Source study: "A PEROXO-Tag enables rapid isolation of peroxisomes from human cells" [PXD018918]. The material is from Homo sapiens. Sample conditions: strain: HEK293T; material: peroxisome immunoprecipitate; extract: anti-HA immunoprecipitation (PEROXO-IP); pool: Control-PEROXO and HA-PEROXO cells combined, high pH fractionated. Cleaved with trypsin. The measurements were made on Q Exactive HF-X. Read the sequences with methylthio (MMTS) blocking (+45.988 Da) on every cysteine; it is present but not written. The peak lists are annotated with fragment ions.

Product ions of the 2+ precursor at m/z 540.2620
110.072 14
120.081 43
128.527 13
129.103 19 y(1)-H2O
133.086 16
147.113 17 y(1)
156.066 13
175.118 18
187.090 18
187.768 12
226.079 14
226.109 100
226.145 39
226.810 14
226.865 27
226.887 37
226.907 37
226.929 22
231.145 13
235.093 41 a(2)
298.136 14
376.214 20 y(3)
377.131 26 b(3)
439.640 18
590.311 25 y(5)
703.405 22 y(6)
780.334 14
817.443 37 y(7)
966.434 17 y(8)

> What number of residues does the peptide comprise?
A total of 9 residues.

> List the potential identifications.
{"LCNIDVTQK": "90%"}

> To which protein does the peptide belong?
V-type proton ATPase 116 kDa subunit a 1 (ATP6V0A1, Q93050), residues 309 to 317.